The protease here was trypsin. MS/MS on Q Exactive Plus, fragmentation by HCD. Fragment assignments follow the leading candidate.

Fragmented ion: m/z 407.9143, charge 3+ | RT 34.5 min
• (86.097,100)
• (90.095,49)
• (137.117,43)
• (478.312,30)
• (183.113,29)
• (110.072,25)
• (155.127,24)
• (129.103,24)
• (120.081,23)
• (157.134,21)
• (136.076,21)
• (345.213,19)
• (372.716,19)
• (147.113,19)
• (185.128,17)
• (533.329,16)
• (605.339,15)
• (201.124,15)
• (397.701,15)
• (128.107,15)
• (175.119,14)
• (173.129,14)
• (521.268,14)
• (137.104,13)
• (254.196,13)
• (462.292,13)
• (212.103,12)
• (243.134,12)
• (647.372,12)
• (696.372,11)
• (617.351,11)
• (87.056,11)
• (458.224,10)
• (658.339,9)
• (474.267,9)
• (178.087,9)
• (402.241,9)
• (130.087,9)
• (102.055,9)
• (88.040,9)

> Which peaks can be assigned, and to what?
y1 = 155.13, y2 = 254.20, y4 = 462.29, y5 = 533.33, y6 = 647.37, y7++ = 372.72, b4 = 478.31, y1-H2O = 137.12, p-NH3+++ = 402.24, Imm-L/I = 86.10, Imm-N = 87.06, Imm-E = 102.06, Imm-H = 110.07

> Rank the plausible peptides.
K[Label:13C(6)15N(2)]LEVPNAAHVK[Label:13C(6)15N(2)]
Probability correct: 99%

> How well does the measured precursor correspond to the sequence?
The expected m/z is 407.9143, making the error -0.1 ppm.

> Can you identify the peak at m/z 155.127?
Peak m/z 155.127 -> y1: the last residue (K), charge 1+.

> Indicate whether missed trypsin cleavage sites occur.
None present.

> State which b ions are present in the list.
b4.